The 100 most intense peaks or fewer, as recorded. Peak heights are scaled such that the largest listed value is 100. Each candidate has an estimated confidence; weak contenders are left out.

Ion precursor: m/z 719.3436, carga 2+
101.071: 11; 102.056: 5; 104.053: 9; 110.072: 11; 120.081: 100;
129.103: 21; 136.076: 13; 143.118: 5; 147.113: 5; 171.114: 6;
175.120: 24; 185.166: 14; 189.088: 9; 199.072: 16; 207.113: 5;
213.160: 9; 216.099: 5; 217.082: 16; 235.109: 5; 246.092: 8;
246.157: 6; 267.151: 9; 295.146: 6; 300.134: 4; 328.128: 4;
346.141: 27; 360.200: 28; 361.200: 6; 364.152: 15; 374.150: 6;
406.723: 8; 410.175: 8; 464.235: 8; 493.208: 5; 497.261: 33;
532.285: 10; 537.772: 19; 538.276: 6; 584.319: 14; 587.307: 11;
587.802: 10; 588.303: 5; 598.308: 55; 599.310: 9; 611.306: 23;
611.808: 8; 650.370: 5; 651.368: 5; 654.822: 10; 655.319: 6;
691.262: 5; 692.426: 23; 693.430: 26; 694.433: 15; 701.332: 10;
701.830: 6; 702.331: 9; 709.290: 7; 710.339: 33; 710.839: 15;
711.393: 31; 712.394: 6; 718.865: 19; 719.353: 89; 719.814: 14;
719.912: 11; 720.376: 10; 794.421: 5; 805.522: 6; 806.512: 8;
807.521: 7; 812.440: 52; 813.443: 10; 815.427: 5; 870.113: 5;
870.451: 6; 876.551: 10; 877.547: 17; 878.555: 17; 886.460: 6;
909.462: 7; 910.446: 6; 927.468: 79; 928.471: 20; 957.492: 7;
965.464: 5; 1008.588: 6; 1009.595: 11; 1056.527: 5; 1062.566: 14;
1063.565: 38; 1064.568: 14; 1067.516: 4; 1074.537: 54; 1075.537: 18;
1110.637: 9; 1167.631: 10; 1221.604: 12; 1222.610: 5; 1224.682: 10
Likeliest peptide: ESFFDTLTHGQR - almost certain
Formula: C63H92N18O21 | Monoisotopic mass: 1436.6684 Da | Precursor mass error: +2.9 ppm | Share of listed intensity explained: 57% | Cleavages seen: 10 of 11 | Protein: dTDP-4-dehydrorhamnose 3,5-epimerase (rfbC, Q72E80) | Residues: 32-43 | Organism: Nitratidesulfovibrio vulgaris | Measured neutral mass: 1436.673 Da
Fragment assignments: 101.07 (imm Q) | 102.06 (a1) | 110.07 (imm H) | 120.08 (imm F) | 175.12 (y1) | 189.09 (a2) | 199.07 (b2-H2O) | 207.11 (SF-CO internal) | 217.08 (b2) | 235.11 (SF internal) | 267.15 (FF-CO internal) | 295.15 (FF internal) | 346.14 (b3-H2O) | 360.20 (y3) | 361.20 (y3 iso1) | 364.15 (b3) | 406.72 (y7++) | 410.18 (FFD internal) | 464.24 (y8++) | 493.21 (b4-H2O) | 497.26 (y4) | 537.77 (y9++) | 538.28 (y9++ iso1) | 598.31 (y5) | 599.31 (y5 iso1) | 611.31 (y10++) | 611.81 (y10++ iso1) | 654.82 (y11++) | 655.32 (y11++ iso1) | 709.29 (b6-H2O) | 710.34 (parent-H2O++) | 710.84 (parent-H2O++ iso1) | 711.39 (y6) | 712.39 (y6 iso1) | 812.44 (y7) | 813.44 (y7 iso1) | 909.46 (y8-H2O) | 910.45 (y8-NH3) | 927.47 (y8) | 928.47 (y8 iso1) | 1056.53 (y9-H2O) | 1074.54 (y9) | 1075.54 (y9 iso1) | 1221.60 (y10) | 1222.61 (y10 iso1)

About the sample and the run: Organisms in this study: Nitratidesulfovibrio vulgaris str. Hildenborough and Methanococcus maripaludis S2. The sample: material: whole cells; medium: CCMA medium, anaerobic, 37 °C; time: stationary phase. Proteins were cut into peptides with trypsin. For these measurements the instrument was Orbitrap Exploris 480 and fragmentation was done by HCD.